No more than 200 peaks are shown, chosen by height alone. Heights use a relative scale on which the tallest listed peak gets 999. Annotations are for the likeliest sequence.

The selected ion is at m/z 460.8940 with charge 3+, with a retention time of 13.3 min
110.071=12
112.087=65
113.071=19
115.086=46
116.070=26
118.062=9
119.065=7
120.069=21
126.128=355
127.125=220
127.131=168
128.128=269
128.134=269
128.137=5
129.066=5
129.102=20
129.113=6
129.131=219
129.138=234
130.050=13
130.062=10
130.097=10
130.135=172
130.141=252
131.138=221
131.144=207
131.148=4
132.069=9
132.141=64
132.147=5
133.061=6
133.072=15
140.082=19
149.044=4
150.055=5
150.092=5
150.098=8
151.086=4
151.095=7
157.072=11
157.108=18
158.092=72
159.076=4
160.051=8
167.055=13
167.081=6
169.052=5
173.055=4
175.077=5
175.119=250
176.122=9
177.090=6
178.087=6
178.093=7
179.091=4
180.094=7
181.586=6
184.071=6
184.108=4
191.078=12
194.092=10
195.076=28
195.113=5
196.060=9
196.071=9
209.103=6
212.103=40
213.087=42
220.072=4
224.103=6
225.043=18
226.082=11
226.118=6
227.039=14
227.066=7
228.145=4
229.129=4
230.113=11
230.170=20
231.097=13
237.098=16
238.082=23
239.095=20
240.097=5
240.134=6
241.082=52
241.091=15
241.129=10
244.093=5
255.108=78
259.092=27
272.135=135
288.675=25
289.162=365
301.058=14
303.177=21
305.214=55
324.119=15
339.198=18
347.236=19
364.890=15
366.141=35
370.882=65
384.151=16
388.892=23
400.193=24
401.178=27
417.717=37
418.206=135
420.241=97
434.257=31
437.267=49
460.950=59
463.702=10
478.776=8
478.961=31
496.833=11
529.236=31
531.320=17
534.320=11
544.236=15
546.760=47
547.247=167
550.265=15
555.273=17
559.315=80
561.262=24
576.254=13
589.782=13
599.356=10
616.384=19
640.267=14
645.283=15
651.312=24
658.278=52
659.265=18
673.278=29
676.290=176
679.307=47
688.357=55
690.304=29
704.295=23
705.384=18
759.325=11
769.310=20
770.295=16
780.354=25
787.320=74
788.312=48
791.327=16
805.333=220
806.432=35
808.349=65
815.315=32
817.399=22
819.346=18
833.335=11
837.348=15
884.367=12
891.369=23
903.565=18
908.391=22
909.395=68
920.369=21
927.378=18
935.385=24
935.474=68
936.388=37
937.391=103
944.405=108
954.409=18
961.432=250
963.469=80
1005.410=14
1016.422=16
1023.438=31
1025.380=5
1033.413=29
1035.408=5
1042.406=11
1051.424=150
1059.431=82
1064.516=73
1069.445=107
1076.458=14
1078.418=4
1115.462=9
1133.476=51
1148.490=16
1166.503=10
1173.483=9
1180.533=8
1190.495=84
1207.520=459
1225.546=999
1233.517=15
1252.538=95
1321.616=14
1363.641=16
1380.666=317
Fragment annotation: {"112.087": "Imm-R-17", "126.128": "tag reporter", "127.125": "tag reporter", "127.131": "tag reporter", "128.128": "tag reporter", "128.134": "tag reporter", "128.137": "tag reporter", "129.113": "Imm-R", "129.131": "tag reporter", "129.138": "tag reporter", "130.135": "tag reporter", "130.141": "tag reporter", "131.138": "tag reporter", "131.144": "tag reporter", "131.148": "tag reporter", "132.141": "tag reporter", "132.147": "tag reporter", "157.108": "y1-18", "158.092": "y1-17", "175.119": "y1", "176.122": "y1 iso1", "272.135": "y2-17", "288.675": "b2^2+", "289.162": "y2", "305.214": "intact tag", "400.193": "y3-18", "401.178": "y3-17", "417.717": "b4^2+", "418.206": "y3", "420.241": "b1", "529.236": "y4-18", "544.236": "internal REEE", "546.760": "b6^2+", "547.247": "y4", "559.315": "b2-17", "658.278": "y5-18", "659.265": "y5-17", "676.290": "y5", "688.357": "b3-17", "705.384": "b3", "787.320": "y6-18", "788.312": "y6-17", "805.333": "y6", "817.399": "b4-17", "935.474": "a5", "944.405": "y7-17", "961.432": "y7", "963.469": "b5", "1380.666": "precursor"}
What it could be:
1) (tmtpro)-DREEEENR: very strong
Chemical formula: C48[13C]7H90N16[15N]2O23; Precursor mass error: -0.0 ppm; Share of listed intensity explained: 56%; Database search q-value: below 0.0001; Protein: Protein FAM50A (Fam50a, Q9WV03); Protein's organism: Mus musculus; Neutral mass: 1379.660 Da; Residues whose order the peaks leave open: none

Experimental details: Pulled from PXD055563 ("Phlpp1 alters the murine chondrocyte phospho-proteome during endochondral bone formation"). Taxonomy: Mus musculus. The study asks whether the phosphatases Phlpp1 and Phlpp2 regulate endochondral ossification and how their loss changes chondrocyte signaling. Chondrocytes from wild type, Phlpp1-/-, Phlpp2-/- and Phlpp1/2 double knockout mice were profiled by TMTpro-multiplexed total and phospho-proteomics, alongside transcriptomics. Conditions of this sample: material: chondrocytes; extract: total protein (unenriched); fraction: 09. Cleavage enzyme: trypsin. Measurements were performed with Orbitrap Fusion Lumos as the instrument.